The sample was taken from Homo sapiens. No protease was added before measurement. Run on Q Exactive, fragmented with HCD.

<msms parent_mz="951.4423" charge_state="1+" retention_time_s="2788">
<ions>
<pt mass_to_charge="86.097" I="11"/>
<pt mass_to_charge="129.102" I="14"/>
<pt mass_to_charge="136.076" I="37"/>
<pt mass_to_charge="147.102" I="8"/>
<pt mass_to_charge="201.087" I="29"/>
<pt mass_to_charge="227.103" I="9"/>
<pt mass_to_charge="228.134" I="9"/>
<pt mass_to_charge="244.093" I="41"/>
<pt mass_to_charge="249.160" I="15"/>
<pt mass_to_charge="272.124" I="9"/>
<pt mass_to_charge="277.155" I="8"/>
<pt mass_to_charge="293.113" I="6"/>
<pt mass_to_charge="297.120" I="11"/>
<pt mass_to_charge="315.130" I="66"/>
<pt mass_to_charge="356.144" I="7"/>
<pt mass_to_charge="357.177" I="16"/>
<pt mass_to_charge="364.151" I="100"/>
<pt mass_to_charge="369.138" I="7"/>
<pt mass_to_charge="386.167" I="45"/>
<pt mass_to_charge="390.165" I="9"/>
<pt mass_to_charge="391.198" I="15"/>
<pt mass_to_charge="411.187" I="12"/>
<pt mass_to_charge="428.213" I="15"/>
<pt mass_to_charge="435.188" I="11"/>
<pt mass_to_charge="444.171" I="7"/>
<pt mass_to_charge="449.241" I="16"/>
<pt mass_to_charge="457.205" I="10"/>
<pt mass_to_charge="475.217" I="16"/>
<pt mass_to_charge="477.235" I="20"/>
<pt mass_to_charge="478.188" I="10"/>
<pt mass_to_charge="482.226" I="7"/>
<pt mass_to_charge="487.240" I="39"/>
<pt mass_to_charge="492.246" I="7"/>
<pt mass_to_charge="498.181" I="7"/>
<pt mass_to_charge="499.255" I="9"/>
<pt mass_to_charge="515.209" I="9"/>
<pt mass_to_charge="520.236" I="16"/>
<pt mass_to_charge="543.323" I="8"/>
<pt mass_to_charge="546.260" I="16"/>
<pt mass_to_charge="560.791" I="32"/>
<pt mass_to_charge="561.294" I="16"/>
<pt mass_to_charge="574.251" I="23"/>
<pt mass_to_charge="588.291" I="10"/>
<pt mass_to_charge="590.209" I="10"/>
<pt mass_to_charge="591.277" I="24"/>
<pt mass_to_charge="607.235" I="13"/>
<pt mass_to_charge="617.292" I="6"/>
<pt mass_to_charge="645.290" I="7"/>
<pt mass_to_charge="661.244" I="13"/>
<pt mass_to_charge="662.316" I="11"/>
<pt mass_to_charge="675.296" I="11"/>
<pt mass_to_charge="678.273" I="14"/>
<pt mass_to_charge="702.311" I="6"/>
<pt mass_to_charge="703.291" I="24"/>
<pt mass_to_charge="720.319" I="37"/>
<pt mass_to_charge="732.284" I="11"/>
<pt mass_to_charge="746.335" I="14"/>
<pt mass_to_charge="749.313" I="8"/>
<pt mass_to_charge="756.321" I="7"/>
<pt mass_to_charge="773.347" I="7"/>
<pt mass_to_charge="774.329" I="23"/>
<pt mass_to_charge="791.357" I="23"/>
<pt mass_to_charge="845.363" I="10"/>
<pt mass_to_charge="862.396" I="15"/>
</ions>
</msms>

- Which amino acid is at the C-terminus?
  Alanine (A).

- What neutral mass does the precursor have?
  950.435 Da, calculated as (m/z − 1.00728) × 1.

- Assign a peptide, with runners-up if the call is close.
  AEYINEAAA
Assignment confidence: 99%

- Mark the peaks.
  364.151 b3+ | 315.130 internal NEA | 386.167 internal NEAA | 136.076 Imm-Y | 720.319 b6+ | 201.087 b2+ | 703.291 b6-NH3+ | 591.277 b5+ | 574.251 b5-NH3+ | 774.329 b7-NH3+ | 791.357 b7+ | 477.235 b4+ | 475.217 y5+ | 449.241 a4+ | 357.177 internal INE | 391.198 internal YIN | 862.396 b8+ | 428.213 internal INEA | 86.097 Imm-L/I | 297.120 internal NEA-H2O | 457.205 y5-H2O+ | 845.363 b8-NH3+ | 272.124 internal EAA | 773.347 b7-H2O+ | 702.311 b6-H2O+

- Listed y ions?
  y5.

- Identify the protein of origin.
  Transmembrane protein 18 (TMEM18, Q96B42), residues 66 to 74.

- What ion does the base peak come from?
  m/z 364.151 is labelled b3+, which refers to the first 3 residues (AEY), charge 1+.